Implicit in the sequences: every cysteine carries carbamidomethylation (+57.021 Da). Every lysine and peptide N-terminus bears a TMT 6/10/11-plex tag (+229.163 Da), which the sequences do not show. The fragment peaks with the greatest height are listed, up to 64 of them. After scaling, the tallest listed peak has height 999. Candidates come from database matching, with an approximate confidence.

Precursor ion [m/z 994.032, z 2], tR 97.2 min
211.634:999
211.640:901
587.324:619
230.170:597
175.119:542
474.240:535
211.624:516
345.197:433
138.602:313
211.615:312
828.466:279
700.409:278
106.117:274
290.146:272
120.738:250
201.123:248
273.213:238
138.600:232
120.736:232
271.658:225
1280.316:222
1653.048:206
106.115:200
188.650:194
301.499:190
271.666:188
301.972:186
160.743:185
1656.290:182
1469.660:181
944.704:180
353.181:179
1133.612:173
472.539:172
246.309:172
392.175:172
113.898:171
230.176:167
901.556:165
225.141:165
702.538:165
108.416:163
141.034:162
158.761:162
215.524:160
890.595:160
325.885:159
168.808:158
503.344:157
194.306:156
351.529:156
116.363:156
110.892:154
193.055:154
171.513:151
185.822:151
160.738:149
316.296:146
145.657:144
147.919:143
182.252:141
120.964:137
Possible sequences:
1) DELIQALQEISVEDR (99%)
Modified residues: only the fixed ones
Molecular formula: C82[13C]4H144N21[15N]O31
Calculated mass: 1986.0472 Da
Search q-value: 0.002
Precursor neutral mass: 1986.049 Da
Residues whose order the peaks leave open: A6-E13
Peak labels: y1 (175.119), tag ion (230.170), y2 (290.146), b1 (345.197), b2 (474.240), b3 (587.324), b4 (700.409), b5 (828.466)

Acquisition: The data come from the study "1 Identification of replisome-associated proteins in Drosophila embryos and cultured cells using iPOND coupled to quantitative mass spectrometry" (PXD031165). This sample is of Drosophila melanogaster origin. Conditions of this sample: material: whole embryos; time: 3-5 h after egg laying (post-MZT); extract: iPOND streptavidin pull-down of EdU-labelled nascent chromatin; multiplexed conditions: EdU pulse and thymidine chase replicates. Cleaved with trypsin. Fragmentation type: HCD.